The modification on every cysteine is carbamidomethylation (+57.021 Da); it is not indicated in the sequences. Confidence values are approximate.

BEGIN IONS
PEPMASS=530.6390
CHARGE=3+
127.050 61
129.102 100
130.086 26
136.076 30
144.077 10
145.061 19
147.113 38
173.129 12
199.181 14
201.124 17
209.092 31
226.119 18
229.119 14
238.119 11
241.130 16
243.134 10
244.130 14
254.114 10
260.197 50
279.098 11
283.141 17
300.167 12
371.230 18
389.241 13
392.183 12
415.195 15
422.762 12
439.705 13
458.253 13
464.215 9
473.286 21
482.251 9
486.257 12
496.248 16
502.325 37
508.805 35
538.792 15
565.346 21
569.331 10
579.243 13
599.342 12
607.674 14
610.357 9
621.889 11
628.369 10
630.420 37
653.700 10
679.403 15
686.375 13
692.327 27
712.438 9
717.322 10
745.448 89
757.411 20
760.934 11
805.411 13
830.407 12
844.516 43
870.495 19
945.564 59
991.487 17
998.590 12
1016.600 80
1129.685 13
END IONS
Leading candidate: VEW[Oxidation]ITLSDKKNLK, 0.90
Modified residues: oxidation on W3 | Molecular formula: C72H120N18O22 | Theoretical neutral mass: 1588.8825 Da | Error: +8.0 ppm | Cleavages seen: 7 of 12 | Order not fixed by the main ion series: V1-E2, W3-T5, L6-S7, K10-N11
Annotated peaks: [(129.10, "y1-H2O"), (130.09, "y1-NH3"), (147.11, "y1"), (201.12, "a2"), (229.12, "b2"), (260.20, "y2"), (473.29, "y8^2"), (486.26, "int. DKKN"), (502.33, "y4"), (630.42, "y5"), (745.45, "y6"), (945.56, "y8")]

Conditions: Source species: Borreliella burgdorferi. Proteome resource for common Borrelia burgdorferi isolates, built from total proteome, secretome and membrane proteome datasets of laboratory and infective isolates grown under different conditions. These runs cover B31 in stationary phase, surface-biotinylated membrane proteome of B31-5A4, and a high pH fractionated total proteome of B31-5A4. Experimental condition: run type: fraction series; strain: B31-5A4; extract: total proteome, high pH reversed-phase fractionation; fraction: fraction 4.